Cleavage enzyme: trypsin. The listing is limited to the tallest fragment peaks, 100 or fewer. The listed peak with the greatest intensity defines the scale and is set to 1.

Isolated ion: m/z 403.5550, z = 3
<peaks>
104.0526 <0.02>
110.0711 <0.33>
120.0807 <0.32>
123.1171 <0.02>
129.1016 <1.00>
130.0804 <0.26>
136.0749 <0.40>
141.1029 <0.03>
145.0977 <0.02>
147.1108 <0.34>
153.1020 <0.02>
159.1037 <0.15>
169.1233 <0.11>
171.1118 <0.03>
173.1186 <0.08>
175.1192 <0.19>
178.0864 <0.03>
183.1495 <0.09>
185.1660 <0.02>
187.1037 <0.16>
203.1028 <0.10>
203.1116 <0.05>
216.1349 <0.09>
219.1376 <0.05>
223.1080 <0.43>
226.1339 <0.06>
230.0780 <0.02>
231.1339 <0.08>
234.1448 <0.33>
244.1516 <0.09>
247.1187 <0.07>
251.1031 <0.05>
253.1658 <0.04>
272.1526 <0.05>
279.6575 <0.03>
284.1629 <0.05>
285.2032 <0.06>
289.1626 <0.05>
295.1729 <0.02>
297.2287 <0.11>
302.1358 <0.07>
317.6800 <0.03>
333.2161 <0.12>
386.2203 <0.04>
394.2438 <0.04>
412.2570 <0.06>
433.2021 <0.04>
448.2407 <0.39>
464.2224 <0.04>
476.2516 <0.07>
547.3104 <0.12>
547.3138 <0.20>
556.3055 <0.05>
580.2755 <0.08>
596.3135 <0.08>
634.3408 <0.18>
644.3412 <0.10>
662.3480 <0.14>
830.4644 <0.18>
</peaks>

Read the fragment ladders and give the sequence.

At charge 3+, a precursor m/z of 403.5550 gives a neutral mass of 1207.643 Da.

y series, C-terminal end first, starting from the mass of water plus a proton (19.018):
y1 147.1108: +128.0930 = K
y2 234.1448: +87.0340 = S
y3 333.2161: +99.0713 = V
y4 448.2407: +115.0246 = D
y5 547.3104: +99.0697 = V
y6 634.3408: +87.0304 = S
y8 830.4644: +196.1236 = perhaps P + V (order unknown)
Step from the final y ion to the whole peptide (MH+): 378.19 = an unassigned stretch

b series, N-terminal residue first, counted from a proton (1.007):
b2 251.1031: +250.0958 = perhaps C + F, or S + Y (order unknown)
b4 476.2516: +225.1485 = perhaps K + P (order unknown)
b 662.3480: +186.0964 = perhaps W, or S + V (order unknown)

The complement of y 830.4644 lies 128.09 from b 251.1031: K
The complement of y 830.4644 lies 97.06 from b 476.2516: P
The complement of y 634.3408 lies 99.07 from b 476.2516: V

Putting the steps together: [250.0958 Da]KPVSVDVSK. This is not a full sequence.

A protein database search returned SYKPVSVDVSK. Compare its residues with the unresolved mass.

250.0958: SY, 250.095 by calculation
Total: 1207.645 Da calculated, 1207.643 Da from the precursor.

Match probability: 0.99
What each peak is: 147.1108 [y1]; 234.1448 [y2]; 333.2161 [y3]; 448.2407 [y4]; 547.3104 [y5]; 634.3408 [y6]; 830.4644 [y8]; 251.1031 [b2]; 476.2516 [b4]; 662.3480 [b6]; 129.1016 [y1-H2O]; 216.1349 [y2-H2O]; 644.3412 [b6-H2O]; 223.1080 [a2]; 284.1629 [PVS internal]; 302.1358 [SVD internal]; 412.2570 [KPVS internal]; 136.0749 [Y immonium]